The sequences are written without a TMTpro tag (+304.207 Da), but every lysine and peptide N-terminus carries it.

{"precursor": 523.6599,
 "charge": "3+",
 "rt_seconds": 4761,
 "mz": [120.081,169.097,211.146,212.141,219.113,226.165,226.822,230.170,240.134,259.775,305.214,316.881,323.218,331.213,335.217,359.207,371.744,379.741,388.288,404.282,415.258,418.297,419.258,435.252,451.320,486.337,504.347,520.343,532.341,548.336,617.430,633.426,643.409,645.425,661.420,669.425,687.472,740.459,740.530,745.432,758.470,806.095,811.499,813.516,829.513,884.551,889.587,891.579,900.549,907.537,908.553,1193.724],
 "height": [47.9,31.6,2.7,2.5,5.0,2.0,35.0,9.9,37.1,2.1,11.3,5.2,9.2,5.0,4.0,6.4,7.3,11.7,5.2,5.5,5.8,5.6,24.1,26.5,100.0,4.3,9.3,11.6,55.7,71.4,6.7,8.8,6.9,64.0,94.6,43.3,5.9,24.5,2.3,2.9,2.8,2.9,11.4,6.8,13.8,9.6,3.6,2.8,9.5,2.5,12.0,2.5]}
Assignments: nothing assigned
Peptide candidates: unassigned
Neutral mass: 1567.958 Da

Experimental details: The peptides come from proteins digested with trypsin. Spectra were acquired on Orbitrap Fusion Lumos.